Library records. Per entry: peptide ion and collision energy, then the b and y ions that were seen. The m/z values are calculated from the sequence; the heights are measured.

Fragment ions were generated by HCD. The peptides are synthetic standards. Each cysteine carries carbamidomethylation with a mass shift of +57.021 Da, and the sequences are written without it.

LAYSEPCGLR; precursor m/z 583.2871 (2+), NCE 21
175.12 ... 3 [y1]
185.13 ... 36 [b2]
288.20 ... 1 [y2]
301.66 ... 1 [y5^2+]
345.22 ... 3 [y3]
348.19 ... 19 [b3]
366.18 ... 2 [y6^2+]
409.69 ... 1 [y7^2+]
435.22 ... 8 [b4]
491.23 ... 96 [y8^2+]
505.26 ... 2 [y4]
526.75 ... 8 [y9^2+]
564.27 ... 23 [b5]
602.31 ... 100 [y5]
661.32 ... 1 [b6]
731.35 ... 20 [y6]
818.38 ... 48 [y7]
821.35 ... 1 [b7]
878.37 ... 1 [b8]
981.45 ... 47 [y8]
991.46 ... 2 [b9]
1052.48 ... 9 [y9]

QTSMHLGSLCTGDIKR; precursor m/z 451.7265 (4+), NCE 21
175.12 ... 5 [y1]
208.65 ... 18 [y3^2+]
230.11 ... 3 [b2]
283.81 ... 1 [y7^3+]
293.13 ... 2 [b5^2+]
294.68 ... 2 [y5^2+]
303.21 ... 2 [y2]
321.51 ... 2 [y8^3+]
345.20 ... 11 [y6^2+]
350.52 ... 1 [y9^3+]
369.53 ... 2 [y10^3+]
407.22 ... 7 [y11^3+]
416.30 ... 4 [y3]
425.22 ... 37 [y7^2+]
452.91 ... 35 [y12^3+]
481.76 ... 12 [y8^2+]
496.59 ... 20 [y13^3+]
525.27 ... 17 [y9^2+]
525.60 ... 100 [y14^3+]
531.32 ... 7 [y4]
553.78 ... 51 [y10^2+]
559.28 ... 23 [y15^3+]
585.24 ... 2 [b5]
588.35 ... 16 [y5]
610.33 ... 26 [y11^2+]
678.86 ... 4 [y12^2+]
689.39 ... 14 [y6]
849.42 ... 5 [y7]

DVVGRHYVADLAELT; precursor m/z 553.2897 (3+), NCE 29
120.07 ... 39 [y1]
215.10 ... 6 [b2]
233.15 ... 13 [y2]
314.17 ... 4 [b3]
332.68 ... 2 [b6^2+]
362.19 ... 1 [y3]
371.19 ... 2 [b4]
414.21 ... 9 [b7^2+]
463.75 ... 9 [b8^2+]
499.26 ... 8 [b9^2+]
527.29 ... 2 [b5]
556.78 ... 100 [b10^2+]
613.32 ... 57 [b11^2+]
644.34 ... 1 [y11^2+]
648.84 ... 55 [b12^2+]
664.35 ... 6 [b6]
713.36 ... 60 [b13^2+]
769.90 ... 3 [b14^2+]
827.42 ... 2 [b7]
926.48 ... 4 [b8]
997.52 ... 2 [b9]
1112.55 ... 5 [b10]
1225.63 ... 1 [b11]
1296.67 ... 1 [b12]
1425.71 ... 1 [b13]

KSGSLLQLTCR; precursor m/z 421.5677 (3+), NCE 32
137.08 ... 3 [b3^2+]
175.12 ... 46 [y1]
216.13 ... 4 [b2]
218.60 ... 3 [y3^2+]
275.14 ... 1 [y4^2+]
335.15 ... 21 [y2]
339.17 ... 3 [y5^2+]
360.19 ... 8 [b4]
436.20 ... 69 [y3]
473.27 ... 90 [b5]
549.28 ... 100 [y4]
586.36 ... 31 [b6]
677.34 ... 40 [y5]
714.41 ... 12 [b7]

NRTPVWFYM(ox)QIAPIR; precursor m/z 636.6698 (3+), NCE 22
175.12 ... 6 [y1]
193.13 ... 2 [y3^2+]
228.65 ... 1 [y4^2+]
235.13 ... 1 [b4^2+]
271.15 ... 4 [b2]
285.19 ... 1 [y5^2+]
288.20 ... 1 [y2]
349.22 ... 3 [y6^2+]
372.20 ... 6 [b3]
377.70 ... 10 [b6^2+]
385.26 ... 58 [y3]
422.74 ... 22 [y7^2+]
451.24 ... 29 [b7^2+]
456.29 ... 100 [y4]
504.27 ... 26 [y8^2+]
532.77 ... 22 [b8^2+]
568.32 ... 43 [b5]
569.38 ... 37 [y5]
577.80 ... 14 [y9^2+]
606.29 ... 24 [b9^2+]
670.32 ... 28 [b10^2+]
697.44 ... 45 [y6]
726.86 ... 26 [b11^2+]
754.40 ... 47 [b6]
762.38 ... 13 [b12^2+]
768.91 ... 1 [y12^2+]
810.90 ... 1 [b13^2+]
819.43 ... 1 [y13^2+]
844.47 ... 30 [y7]
867.45 ... 1 [b14^2+]
901.47 ... 46 [b7]
1007.53 ... 19 [y8]
1064.53 ... 16 [b8]
1154.60 ... 7 [y9]
1211.57 ... 6 [b9]
1339.63 ... 3 [b10]

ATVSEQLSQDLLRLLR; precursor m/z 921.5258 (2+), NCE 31
173.09 ... 15 [b2]
175.12 ... 94 [y1]
272.16 ... 4 [b3]
288.20 ... 13 [y2]
359.19 ... 10 [b4]
401.29 ... 23 [y3]
488.24 ... 9 [b5]
513.82 ... 2 [y8^2+]
613.88 ... 12 [y10^2+]
616.29 ... 15 [b6]
670.47 ... 3 [y5]
677.91 ... 67 [y11^2+]
721.39 ... 12 [b13^2+]
729.38 ... 15 [b7]
742.43 ... 10 [y12^2+]
777.93 ... 2 [b14^2+]
783.56 ... 100 [y6]
785.95 ... 23 [y13^2+]
816.41 ... 4 [b8]
834.47 ... 2 [b15^2+]
835.48 ... 22 [y14^2+]
886.01 ... 10 [y15^2+]
898.58 ... 9 [y7]
944.47 ... 2 [b9]
1026.64 ... 3 [y8]
1059.50 ... 17 [b10]
1113.67 ... 13 [y9]
1172.58 ... 3 [b11]
1226.76 ... 6 [y10]
1354.82 ... 3 [y11]
1441.76 ... 10 [b13]
1554.85 ... 10 [b14]
1570.89 ... 4 [y13]
1667.93 ... 35 [b15]

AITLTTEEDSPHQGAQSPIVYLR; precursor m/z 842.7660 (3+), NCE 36
175.12 ... 27 [y1]
185.13 ... 58 [b2]
286.18 ... 47 [b3]
288.20 ... 10 [y2]
451.27 ... 28 [y3]
550.33 ... 16 [y4]
663.42 ... 2 [y5]
684.87 ... 26 [y12^2+]
733.40 ... 37 [y13^2+]
760.47 ... 39 [y6]
776.92 ... 9 [y14^2+]
834.43 ... 7 [y15^2+]
847.50 ... 34 [y7]
898.95 ... 9 [y16^2+]
963.47 ... 10 [y17^2+]
975.56 ... 24 [y8]
1014.00 ... 16 [y18^2+]
1046.60 ... 19 [y9]
1064.52 ... 19 [y19^2+]
1103.62 ... 100 [y10]
1171.58 ... 2 [y21^2+]
1231.68 ... 59 [y11]
1368.74 ... 14 [y12]
1465.79 ... 27 [y13]
1552.82 ... 8 [y14]
1667.85 ... 2 [y15]
1796.89 ... 2 [y16]

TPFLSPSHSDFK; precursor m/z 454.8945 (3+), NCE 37
147.11 ... 48 [y1]
199.11 ... 21 [b2]
294.18 ... 100 [y2]
317.15 ... 7 [y5^2+]
346.18 ... 12 [b3]
360.67 ... 5 [y6^2+]
409.20 ... 39 [y7^2+]
434.22 ... 1 [b8^2+]
452.71 ... 14 [y8^2+]
459.26 ... 3 [b4]
496.24 ... 27 [y4]
509.25 ... 2 [y9^2+]
535.25 ... 1 [b10^2+]
582.79 ... 1 [y10^2+]
633.30 ... 20 [y5]
720.33 ... 18 [y6]
817.38 ... 28 [y7]
904.42 ... 20 [y8]
1017.50 ... 4 [y9]
1164.57 ... 1 [y10]

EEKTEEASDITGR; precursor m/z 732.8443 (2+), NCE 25
175.12 ... 4 [y1]
232.14 ... 8 [y2]
259.09 ... 8 [b2]
333.19 ... 15 [y3]
387.19 ... 12 [b3]
446.27 ... 24 [y4]
488.24 ... 20 [b4]
489.23 ... 3 [y9^2+]
561.30 ... 14 [y5]
603.80 ... 100 [y11^2+]
617.28 ... 15 [b5]
648.33 ... 31 [y6]
668.32 ... 43 [y12^2+]
719.37 ... 51 [y7]
746.32 ... 13 [b6]
817.36 ... 7 [b7]
848.41 ... 43 [y8]
977.45 ... 47 [y9]
1019.42 ... 10 [b9]
1078.50 ... 90 [y10]
1132.50 ... 3 [b10]
1206.60 ... 5 [y11]
1233.55 ... 2 [b11]

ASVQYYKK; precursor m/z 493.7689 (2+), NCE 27
147.11 ... 68 [y1]
159.08 ... 29 [b2]
258.14 ... 11 [b3]
275.21 ... 16 [y2]
365.20 ... 5 [y5^2+]
386.20 ... 16 [b4]
414.73 ... 69 [y6^2+]
438.27 ... 9 [y3]
458.25 ... 74 [y7^2+]
549.27 ... 6 [b5]
601.33 ... 100 [y4]
729.39 ... 92 [y5]
828.46 ... 51 [y6]
840.43 ... 17 [b7]
915.49 ... 20 [y7]

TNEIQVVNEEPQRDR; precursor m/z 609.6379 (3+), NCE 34
175.12 ... 25 [y1]
216.10 ... 43 [b2]
290.15 ... 2 [y2]
336.18 ... 8 [y5^2+]
345.14 ... 33 [b3]
400.70 ... 7 [y6^2+]
458.22 ... 3 [b4]
465.23 ... 3 [y7^2+]
522.25 ... 14 [y8^2+]
571.78 ... 35 [y9^2+]
574.31 ... 1 [y4]
621.32 ... 46 [y10^2+]
671.36 ... 9 [y5]
685.34 ... 100 [y11^2+]
685.35 ... 100 [b6]
741.89 ... 61 [y12^2+]
800.40 ... 2 [y6]
806.41 ... 52 [y13^2+]
863.43 ... 9 [y14^2+]
1043.49 ... 2 [y8]
1142.55 ... 1 [y9]

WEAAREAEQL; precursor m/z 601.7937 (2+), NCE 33
132.10 ... 19 [y1]
260.16 ... 13 [y2]
316.13 ... 20 [b2]
372.18 ... 7 [b6^2+]
387.17 ... 6 [b3]
472.22 ... 4 [b8^2+]
614.30 ... 3 [b5]
743.35 ... 6 [b6]
745.38 ... 5 [y6]
814.38 ... 9 [b7]
816.42 ... 14 [y7]
887.46 ... 100 [y8]
943.43 ... 48 [b8]
1016.50 ... 46 [y9]
1071.49 ... 14 [b9]